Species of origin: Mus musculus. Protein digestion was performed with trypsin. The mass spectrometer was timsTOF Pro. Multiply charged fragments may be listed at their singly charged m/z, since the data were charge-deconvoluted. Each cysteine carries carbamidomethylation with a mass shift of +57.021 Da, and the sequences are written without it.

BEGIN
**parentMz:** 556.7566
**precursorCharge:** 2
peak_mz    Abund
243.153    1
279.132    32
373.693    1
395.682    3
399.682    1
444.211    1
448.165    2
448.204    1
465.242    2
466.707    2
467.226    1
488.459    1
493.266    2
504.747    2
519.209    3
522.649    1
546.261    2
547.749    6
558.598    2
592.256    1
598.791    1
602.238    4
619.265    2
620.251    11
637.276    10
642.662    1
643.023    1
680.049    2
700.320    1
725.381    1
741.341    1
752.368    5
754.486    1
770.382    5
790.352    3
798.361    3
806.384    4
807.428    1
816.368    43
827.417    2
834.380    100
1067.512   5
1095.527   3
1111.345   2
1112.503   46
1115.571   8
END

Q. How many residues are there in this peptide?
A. Length: 8 residues.

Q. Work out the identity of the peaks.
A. 834.38 b6+ | 1112.50 precursor+ | 816.37 b6-H2O+ | 279.13 y2+ | 620.25 b5+ | 547.75 precursor-H2O++ | 770.38 b6-CH4SO+ | 602.24 b5-H2O+ | 806.38 a6+ | 519.21 b4+ | 493.27 y3+ | 466.71 y7-NH3++ | 448.17 b3+ | 592.26 a5+

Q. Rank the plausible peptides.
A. {"YHM[+15.9949]ATK[+86.0368]PY": "90%"}

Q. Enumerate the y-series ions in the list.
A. y2 and y3.

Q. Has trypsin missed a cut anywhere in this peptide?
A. None were missed.